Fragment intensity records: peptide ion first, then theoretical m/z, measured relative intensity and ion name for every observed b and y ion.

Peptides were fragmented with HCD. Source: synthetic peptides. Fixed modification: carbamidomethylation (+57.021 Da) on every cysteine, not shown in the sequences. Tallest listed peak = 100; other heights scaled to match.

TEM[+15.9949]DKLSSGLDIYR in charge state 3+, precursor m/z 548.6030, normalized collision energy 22
175.119 4 y1
226.137 1 y3(2+)
231.098 35 b2
283.650 3 y4(2+)
311.131 1 b5(2+)
338.182 11 y2
340.192 7 y5(2+)
367.673 2 b6(2+)
368.703 4 y6(2+)
378.133 2 b3
411.189 9 b7(2+)
412.219 10 y7(2+)
451.266 15 y3
454.705 5 b8(2+)
455.735 5 y8(2+)
483.216 9 b9(2+)
493.160 2 b4
512.277 1 y9(2+)
539.758 19 b10(2+)
566.293 63 y4
576.325 3 y10(2+)
597.271 15 b11(2+)
621.255 4 b5
633.838 14 y11(2+)
653.813 2 b12(2+)
679.377 10 y5
707.356 100 y12(2+)
734.339 5 b6
736.399 17 y6
771.877 8 y13(2+)
821.371 6 b7
823.431 11 y7
908.403 3 b8
910.463 6 y8
965.424 10 b9
1023.547 1 y9
1078.509 1 b10
1193.535 1 b11

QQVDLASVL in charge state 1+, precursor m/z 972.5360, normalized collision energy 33
257.124 100 b2
356.193 41 b3
471.220 24 b4
655.341 24 b6

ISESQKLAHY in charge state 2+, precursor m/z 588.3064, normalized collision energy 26
182.081 97 y1
201.123 31 b2
319.140 31 y2
330.166 11 b3
390.177 13 y3
488.248 25 y8(2+)
503.261 10 y4
531.764 100 y9(2+)
631.356 13 y5
759.415 9 y6
846.447 32 y7
857.473 21 b8
1062.521 34 y9

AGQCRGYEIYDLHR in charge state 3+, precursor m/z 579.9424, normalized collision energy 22
129.066 5 b2
175.119 11 y1
352.180 26 y5(2+)
408.722 21 y6(2+)
425.262 9 y3
461.695 43 b8(2+)
540.289 48 y4
599.769 9 b10(2+)
657.283 22 b11(2+)
703.352 100 y5
741.351 22 y11(2+)
782.354 8 b13(2+)
816.436 30 y6
833.891 9 y13(2+)
922.384 54 b8
1035.468 29 b9